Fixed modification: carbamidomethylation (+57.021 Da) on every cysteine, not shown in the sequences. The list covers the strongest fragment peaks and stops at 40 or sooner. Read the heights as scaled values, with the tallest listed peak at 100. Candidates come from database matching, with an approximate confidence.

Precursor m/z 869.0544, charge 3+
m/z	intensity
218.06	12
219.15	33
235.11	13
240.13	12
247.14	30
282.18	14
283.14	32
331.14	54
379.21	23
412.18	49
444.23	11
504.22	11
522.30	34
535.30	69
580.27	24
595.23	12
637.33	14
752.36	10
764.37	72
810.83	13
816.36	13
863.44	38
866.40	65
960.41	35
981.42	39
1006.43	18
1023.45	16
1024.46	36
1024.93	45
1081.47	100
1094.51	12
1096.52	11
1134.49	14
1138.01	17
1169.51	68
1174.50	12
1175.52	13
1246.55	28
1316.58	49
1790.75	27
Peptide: LGCLLEEGLCGASEACVNDGVFGR with a sodium ion in place of a proton (+21.982 Da); the site is not settled
Match probability: 0.90
Source protein: Receptor-type tyrosine-protein phosphatase N2 (PTPRN2, Q92932)
Location: 37-60
Taxon: Homo sapiens
Peaks accounted for: int GC (218.06), int VF-CO (219.15), int VF (247.14), b_3 (331.14), y_3 (379.21), b_4 (444.23), y_5 (535.30), y_7 (764.37), y_15(2+) (810.83), y_8 (863.44), y_18(2+) (960.41), y_19(2+) (1024.93), y_20(2+) (1081.47), y_10 (1094.51), y_21(2+) (1138.01), y_23(2+) (1246.55), y_17 (1790.75)

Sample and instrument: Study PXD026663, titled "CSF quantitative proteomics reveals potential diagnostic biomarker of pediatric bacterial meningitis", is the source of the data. Derived from Homo sapiens. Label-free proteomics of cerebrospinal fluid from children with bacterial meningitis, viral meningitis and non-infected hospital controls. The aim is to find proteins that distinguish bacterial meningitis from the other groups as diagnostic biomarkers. The sample: material: cerebrospinal fluid. Enzyme used for proteolysis: trypsin. Recorded on Q Exactive. The peak lists were processed by MaxQuant, which moves fragments of known charge to their 1+ m/z.